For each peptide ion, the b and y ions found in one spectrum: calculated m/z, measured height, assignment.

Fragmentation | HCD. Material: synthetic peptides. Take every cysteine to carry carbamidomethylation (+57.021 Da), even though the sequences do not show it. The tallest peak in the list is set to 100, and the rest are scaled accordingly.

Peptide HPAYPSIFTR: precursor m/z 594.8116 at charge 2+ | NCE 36
720.404 100 [y6]; 235.119 75 [b2]; 1051.557 71 [y9]; 883.467 62 [y7]; 954.504 53 [y8]; 175.119 21 [y1]
623.351 11 [y5]; 360.706 9 [y6++]; 423.235 6 [y3]; 306.156 5 [b3]; 442.237 5 [y7++]; 526.282 4 [y9++]
536.319 4 [y4]; 276.167 3 [y2]; 469.219 3 [b4]; 766.388 1 [b7]

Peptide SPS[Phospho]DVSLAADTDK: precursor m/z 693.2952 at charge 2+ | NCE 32
820.405 100 [y8]; 620.289 58 [y6]; 549.251 33 [y5]; 733.373 33 [y7]; 363.187 29 [y3]; 185.092 27 [b2]
147.113 26 [y1]; 467.117 23 [b4]; 478.214 20 [y4]; 919.473 20 [y9]; 262.140 18 [y2]; 1034.500 16 [y10]
649.779 15 [y12++]; 566.186 8 [b5]; 1201.498 7 [y11]

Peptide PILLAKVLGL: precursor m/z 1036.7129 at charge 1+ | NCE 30
735.513 100 [b7]; 324.228 65 [b3]; 848.597 58 [b8]; 508.349 54 [b5]; 636.444 53 [b6]; 437.312 48 [b4]
211.144 28 [b2]; 529.371 20 [y5]; 905.618 17 [b9]; 600.408 11 [y6]; 713.492 4 [y7]; 826.576 3 [y8]
302.207 2 [y3]